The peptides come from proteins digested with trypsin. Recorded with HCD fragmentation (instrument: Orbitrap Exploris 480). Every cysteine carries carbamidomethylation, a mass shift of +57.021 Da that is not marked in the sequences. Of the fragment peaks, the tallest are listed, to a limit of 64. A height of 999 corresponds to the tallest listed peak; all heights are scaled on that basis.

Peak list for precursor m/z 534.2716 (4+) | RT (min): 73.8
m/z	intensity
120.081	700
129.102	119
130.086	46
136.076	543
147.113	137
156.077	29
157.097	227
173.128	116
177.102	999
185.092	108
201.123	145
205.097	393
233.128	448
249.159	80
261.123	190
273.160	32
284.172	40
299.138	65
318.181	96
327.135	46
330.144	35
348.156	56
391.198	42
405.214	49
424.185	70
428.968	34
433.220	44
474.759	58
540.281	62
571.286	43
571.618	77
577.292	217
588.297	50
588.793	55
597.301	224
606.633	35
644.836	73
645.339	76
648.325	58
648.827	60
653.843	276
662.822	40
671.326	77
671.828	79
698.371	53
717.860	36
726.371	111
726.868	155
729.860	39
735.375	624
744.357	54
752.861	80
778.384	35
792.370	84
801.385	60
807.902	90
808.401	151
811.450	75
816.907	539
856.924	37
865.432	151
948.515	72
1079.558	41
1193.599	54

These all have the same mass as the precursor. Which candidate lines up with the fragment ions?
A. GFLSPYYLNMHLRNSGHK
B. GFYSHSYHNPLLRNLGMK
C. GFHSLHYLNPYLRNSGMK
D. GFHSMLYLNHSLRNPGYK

Answer: A
Matched b and y ions stand at 18 for A, 3 for B, 4 for C and 2 for D.

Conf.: 0.99
Labelled peaks:
120.081,imm F
129.102,y1-H2O
130.086,y1-NH3
136.076,imm Y
147.113,y1
157.097,internal SP-CO
173.128,internal LS-CO
177.102,a2
185.092,internal SP
201.123,internal LS
205.097,b2
233.128,internal PY-CO
261.123,internal PY
284.172,y2
299.138,internal YY-CO
318.181,b3
327.135,internal YY
330.144,internal SPY-H2O
348.156,internal SPY
391.198,internal YLN
405.214,b4
424.185,internal PYY
474.759,y8^2
540.281,y9^2
577.292,y14^3
588.297,y10-H2O^2
588.793,y10-NH3^2
597.301,y10^2
644.836,y11-H2O^2
645.339,y11-H2O^2 isotope
653.843,y11^2
698.371,y6
726.371,y12-H2O^2
726.868,y12-NH3^2
735.375,y12^2
807.902,y13-H2O^2
808.401,y13-NH3^2
811.450,y7
816.907,y13^2
856.924,y14-NH3^2
865.432,y14^2
948.515,y8
1079.558,y9
1193.599,y10